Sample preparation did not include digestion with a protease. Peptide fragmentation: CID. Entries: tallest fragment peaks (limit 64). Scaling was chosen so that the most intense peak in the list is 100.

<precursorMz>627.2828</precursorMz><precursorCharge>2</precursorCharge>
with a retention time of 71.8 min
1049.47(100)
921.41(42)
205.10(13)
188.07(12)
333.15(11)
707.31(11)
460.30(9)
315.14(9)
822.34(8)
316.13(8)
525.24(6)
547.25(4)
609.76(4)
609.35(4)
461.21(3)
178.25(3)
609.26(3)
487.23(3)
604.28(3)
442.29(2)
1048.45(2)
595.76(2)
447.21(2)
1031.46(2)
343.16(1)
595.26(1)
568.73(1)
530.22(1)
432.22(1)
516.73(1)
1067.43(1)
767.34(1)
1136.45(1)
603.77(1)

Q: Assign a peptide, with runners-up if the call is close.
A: KGWDGYDVQW
Conf.: secure, 99%
Other contenders: -

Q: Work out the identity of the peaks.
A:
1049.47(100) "b9"
921.41(42) "b8"
205.10(13) "y1"
188.07(12) "none"
333.15(11) "y2"
707.31(11) "b6"
460.30(9) "none"
315.14(9) "y2-H2O"
822.34(8) "b7"
316.13(8) "y2-NH3"
525.24(6) "b9 2+"
547.25(4) "y4"
609.76(4) "none"
609.35(4) "none"
461.21(3) "b8 2+"
178.25(3) "none"
609.26(3) "none"
487.23(3) "b4"
604.28(3) "none"
442.29(2) "none"
1048.45(2) "none"
595.76(2) "none"
447.21(2) "none"
1031.46(2) "b9-H2O"
343.16(1) "internal-DVQ"
595.26(1) "none"
568.73(1) "none"
530.22(1) "y4-NH3"
432.22(1) "y3"
516.73(1) "b9-NH3 2+"
1067.43(1) "none"
767.34(1) "y6"
1136.45(1) "none"
603.77(1) "none"

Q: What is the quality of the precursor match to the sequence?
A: The theoretical value, m/z 627.2829, yields a relative error of -0.2 ppm.